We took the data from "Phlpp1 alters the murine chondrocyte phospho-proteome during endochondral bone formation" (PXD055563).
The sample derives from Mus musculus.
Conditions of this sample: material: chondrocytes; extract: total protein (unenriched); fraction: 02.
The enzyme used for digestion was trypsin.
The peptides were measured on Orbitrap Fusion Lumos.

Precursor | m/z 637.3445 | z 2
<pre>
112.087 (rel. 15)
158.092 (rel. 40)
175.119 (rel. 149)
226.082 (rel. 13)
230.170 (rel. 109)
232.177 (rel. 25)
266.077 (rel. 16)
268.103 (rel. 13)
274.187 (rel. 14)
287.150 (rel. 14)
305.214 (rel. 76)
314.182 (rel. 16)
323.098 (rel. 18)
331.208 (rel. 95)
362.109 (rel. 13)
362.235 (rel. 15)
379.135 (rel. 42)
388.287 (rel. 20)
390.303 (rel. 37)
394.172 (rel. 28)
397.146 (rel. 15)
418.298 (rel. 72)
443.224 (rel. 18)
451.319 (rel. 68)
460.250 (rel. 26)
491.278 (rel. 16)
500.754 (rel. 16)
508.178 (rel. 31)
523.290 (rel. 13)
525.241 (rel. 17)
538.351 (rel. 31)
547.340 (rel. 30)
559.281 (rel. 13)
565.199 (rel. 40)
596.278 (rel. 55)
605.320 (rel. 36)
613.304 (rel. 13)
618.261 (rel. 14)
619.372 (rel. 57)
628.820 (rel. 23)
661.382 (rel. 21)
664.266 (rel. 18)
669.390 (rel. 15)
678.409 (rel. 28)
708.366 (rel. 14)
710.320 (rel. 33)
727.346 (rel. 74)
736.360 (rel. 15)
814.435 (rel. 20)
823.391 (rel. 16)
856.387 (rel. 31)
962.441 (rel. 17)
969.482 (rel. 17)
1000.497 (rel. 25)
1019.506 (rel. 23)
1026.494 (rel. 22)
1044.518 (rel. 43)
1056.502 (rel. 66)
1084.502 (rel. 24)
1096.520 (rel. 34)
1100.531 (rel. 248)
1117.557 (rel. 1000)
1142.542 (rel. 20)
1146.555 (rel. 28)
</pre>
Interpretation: (+304.21)-IENH(+15.99)EGVR, 0.90
Modifications: a TMTpro tag on the N-terminus and oxidation on H4
Chemical formula: C47[13C]7H89N15[15N]2O18
Error: -0.2 ppm
Intensity explained: 29%
Bonds covered: 7 of 7
Protein: Pyruvate kinase PKM (Pkm, P52480)
Protein positions: 271-278
Species: Mus musculus
Precursor neutral mass: 1272.674 Da
Order taken from the database: none
Interpreted peaks: 175.12 y1 | 274.19 y2 | 331.21 y3 | 460.25 y4 | 613.30 y5 | 727.35 y6 | 856.39 y7 | 418.30 b1 | 547.34 b2 | 661.38 b3 | 814.44 b4 | 1000.50 b6 | 500.75 b6++ | 158.09 y1-NH3 | 314.18 y3-NH3 | 443.22 y4-NH3 | 596.28 y5-NH3 | 710.32 y6-NH3 | 390.30 a1 | 379.14 internal ENH(+15.99)-H2O | 397.15 internal ENH(+15.99) | 112.09 imm(R-NH3) | 305.21 whole tag